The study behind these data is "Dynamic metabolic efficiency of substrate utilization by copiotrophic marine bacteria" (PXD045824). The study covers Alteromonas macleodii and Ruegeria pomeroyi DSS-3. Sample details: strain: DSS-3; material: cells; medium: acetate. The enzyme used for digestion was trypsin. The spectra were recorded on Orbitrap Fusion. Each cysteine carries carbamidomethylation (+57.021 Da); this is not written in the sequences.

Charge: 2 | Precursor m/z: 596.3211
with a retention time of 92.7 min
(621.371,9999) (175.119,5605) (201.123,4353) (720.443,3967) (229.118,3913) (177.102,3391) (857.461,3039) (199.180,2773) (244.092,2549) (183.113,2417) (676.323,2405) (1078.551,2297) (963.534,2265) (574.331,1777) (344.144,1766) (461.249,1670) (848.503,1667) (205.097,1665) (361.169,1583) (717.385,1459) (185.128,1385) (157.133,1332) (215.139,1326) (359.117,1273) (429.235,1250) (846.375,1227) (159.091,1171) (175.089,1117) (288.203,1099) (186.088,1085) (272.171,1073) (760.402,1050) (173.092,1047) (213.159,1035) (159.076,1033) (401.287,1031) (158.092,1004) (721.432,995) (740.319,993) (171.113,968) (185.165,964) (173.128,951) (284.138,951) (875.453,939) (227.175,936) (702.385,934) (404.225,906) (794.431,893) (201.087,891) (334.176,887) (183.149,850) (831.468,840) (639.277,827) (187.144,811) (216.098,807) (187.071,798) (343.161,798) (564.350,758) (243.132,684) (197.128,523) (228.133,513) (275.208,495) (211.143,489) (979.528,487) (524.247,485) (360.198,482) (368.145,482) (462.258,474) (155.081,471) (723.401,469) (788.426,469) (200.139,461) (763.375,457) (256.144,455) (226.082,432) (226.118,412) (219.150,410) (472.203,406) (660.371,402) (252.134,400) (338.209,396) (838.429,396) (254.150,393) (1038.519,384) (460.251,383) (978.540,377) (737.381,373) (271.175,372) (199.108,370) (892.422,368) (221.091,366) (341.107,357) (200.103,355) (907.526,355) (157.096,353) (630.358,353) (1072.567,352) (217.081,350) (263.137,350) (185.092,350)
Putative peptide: LDDQVGYLLR, 99%
PTMs: none
Error: -1.6 ppm
Intensity explained: 38%
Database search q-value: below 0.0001
Precursor neutral mass: 1190.628 Da
Annotated peaks: y1-NH3 (158.09), y1 (175.12), a2 (201.12), b2 (229.12), y2-NH3 (271.18), y2 (288.20), int. GYL (334.18), int. DQV (343.16), b3 (344.14), int. DDQ (359.12), y3 (401.29), b4 (472.20), y4 (564.35), y5 (621.37), y6 (720.44), y7-NH3 (831.47), y7 (848.50), y8 (963.53), y9 (1078.55)
Probable co-eluting peptide: GFEPWLTGQR (2+, m/z 595.80): b2 (205.10), y3 (360.20), y4 (461.25), y5 (574.33), y7 (857.46)